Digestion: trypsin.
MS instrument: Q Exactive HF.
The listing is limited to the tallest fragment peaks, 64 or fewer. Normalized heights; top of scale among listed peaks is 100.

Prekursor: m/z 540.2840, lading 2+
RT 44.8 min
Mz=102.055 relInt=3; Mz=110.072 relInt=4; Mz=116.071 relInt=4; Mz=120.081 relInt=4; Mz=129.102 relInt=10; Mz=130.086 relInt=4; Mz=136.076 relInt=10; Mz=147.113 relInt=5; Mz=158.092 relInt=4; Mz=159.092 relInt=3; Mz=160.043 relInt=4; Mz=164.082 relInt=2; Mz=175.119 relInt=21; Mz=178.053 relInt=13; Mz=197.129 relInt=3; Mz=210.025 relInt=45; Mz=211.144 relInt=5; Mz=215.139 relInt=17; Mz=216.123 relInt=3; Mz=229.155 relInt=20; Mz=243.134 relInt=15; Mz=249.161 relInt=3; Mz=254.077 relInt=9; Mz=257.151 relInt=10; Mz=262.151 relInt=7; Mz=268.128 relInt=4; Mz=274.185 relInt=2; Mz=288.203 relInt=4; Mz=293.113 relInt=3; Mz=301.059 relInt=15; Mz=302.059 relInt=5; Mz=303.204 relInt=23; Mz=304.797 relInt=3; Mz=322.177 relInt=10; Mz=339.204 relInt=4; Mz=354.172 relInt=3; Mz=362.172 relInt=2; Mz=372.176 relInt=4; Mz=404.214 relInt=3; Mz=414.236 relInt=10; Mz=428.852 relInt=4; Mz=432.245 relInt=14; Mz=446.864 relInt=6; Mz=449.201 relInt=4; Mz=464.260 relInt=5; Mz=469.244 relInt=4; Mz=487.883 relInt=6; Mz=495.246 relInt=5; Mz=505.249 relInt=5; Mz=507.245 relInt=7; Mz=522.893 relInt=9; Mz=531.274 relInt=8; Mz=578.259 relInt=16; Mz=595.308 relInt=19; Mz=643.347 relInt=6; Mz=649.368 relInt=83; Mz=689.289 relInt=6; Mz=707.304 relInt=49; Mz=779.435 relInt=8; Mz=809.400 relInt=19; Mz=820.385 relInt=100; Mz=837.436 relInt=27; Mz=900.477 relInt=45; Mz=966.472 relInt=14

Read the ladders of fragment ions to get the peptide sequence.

Precursor m/z = 540.2840, charge = 2+, neutral mass = 1078.553 Da.

Take water plus a proton (19.018) as the start and read the y series from the C-terminus:
y1 147.113: +128.095 = K
y ion 303.204: +156.091 = a gap (could be R, or G + V, in either order)
y ion 432.245: +129.041 = E
y ion 595.308: +163.063 = Y
y ion 837.436: +242.128 = a gap (could be E + L/I, or K + N, in either order)
y ion 966.472: +129.036 = E
Spacing between the final y ion and MH+: 113.09 = L/I

b ladder (N-terminus first), start = proton (1.007):
b2 243.134: +242.127 = a gap (could be E + L/I, or K + N, in either order)
b3 372.176: +129.042 = E

b 372.176 plus y 595.308 differs from the neutral mass plus two protons by 113.08 = L/I

Sequence with mass gaps: LEELYE<gap 156.091>K. Each L may be isoleucine.

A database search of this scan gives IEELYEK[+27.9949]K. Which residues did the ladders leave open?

The gap of 156.091 is K[+27.9949], calculated 156.090.
Whole peptide: calculated 1078.555 Da, measured 1078.553.

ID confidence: probable
Annotated peaks:
102.055 → Imm-E
129.102 → y1-H2O
130.086 → y1-NH3
136.076 → Imm-Y
147.113 → y1
215.139 → a2
243.134 → b2
303.204 → y2
372.176 → b3
414.236 → y3-H2O
432.245 → y3
449.201 → int. YEK[+27.9949]
531.274 → prec-H2O^2+
595.308 → y4
837.436 → y6
966.472 → y7